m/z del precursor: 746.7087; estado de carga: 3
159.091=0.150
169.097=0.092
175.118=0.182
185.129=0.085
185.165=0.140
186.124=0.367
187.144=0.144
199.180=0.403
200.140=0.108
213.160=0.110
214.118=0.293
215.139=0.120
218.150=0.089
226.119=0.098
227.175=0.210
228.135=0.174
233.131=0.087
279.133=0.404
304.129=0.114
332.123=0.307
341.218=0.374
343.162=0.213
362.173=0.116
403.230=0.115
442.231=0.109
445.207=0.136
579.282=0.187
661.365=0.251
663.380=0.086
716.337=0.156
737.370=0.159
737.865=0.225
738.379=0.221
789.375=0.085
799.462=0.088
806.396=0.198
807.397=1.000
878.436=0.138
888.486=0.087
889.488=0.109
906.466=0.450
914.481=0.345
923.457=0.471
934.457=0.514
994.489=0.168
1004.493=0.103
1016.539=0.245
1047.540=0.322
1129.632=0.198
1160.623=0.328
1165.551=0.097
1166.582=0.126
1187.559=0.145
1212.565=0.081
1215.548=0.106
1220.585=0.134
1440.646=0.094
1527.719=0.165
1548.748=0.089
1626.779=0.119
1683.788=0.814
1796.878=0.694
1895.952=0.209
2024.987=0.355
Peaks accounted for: 1683.79 (y14) | 1796.88 (y15) | 186.12 (a2) | 2024.99 (y17) | 214.12 (b2) | 343.16 (b3) | 1895.95 (y16) | 175.12 (y1) | 1527.72 (y12) | 159.09 (imm W) | 1626.78 (y13) | 442.23 (b4) | 1004.49 (y17-17^2+) | 1212.57 (y9)
Top hit: NVEVIGVSIDSH(cam)FTHNAWR
Posterior probability: 0.20
Other possibilities: NVEVIGVSIDSHFTH(cam)NAWR (confidence 0.15)
The peaks do not settle the modification site.

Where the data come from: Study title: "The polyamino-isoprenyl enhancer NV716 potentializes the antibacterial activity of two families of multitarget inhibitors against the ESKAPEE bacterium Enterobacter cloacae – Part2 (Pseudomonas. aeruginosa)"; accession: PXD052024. The origin of the sample is Pseudomonas aeruginosa BWHPSA046. Sample conditions: strain: PAO1; material: total cell lysate; extract: streptavidin enrichment of desthiobiotin-clicked proteins. Proteins were subjected to digestion with trypsin. Source instrument: Q Exactive Plus. Processing: isotope clusters collapsed and converted to charge 1; other peaks left as measured.